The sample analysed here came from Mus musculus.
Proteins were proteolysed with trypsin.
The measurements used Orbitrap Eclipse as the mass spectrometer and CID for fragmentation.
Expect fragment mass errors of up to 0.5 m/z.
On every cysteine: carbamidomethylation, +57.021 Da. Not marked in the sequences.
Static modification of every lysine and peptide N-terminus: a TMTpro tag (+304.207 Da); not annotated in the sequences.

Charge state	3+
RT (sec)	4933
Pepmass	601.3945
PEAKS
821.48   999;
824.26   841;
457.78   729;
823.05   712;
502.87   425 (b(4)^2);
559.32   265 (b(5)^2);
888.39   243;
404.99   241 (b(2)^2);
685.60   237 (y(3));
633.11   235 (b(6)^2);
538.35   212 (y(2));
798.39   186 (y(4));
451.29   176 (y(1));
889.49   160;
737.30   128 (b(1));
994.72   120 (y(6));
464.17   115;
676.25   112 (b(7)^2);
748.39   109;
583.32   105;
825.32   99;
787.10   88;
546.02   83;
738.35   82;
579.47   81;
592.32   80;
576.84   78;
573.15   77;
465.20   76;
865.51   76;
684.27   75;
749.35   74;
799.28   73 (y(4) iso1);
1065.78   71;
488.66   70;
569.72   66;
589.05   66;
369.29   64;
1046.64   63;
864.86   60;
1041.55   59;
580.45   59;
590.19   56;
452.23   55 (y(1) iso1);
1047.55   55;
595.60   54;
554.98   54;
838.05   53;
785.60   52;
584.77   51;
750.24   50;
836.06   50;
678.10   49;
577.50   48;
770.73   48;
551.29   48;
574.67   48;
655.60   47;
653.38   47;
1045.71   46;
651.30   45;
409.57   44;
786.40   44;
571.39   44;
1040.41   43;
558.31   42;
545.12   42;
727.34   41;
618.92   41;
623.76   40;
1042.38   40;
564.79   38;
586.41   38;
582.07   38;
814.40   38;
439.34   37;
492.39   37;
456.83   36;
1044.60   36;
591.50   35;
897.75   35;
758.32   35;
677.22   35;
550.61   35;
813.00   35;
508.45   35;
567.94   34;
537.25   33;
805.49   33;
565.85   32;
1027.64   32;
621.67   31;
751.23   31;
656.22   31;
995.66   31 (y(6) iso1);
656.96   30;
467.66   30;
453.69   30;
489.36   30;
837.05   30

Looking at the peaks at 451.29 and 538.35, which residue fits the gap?
Here the gap is 87.06, a match for serine (S) with its residue mass of 87.03.

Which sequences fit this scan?
KAPVLFSK
Certainty: confident, 99%

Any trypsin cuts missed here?
The peptide has 1, after K1.

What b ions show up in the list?
b1, b2, b4, b5, b6 and b7.

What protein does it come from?
NAD(P) transhydrogenase, mitochondrial (Nnt, Q61941), residues 324 to 331.

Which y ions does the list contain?
y1, y2, y3, y4 and y6.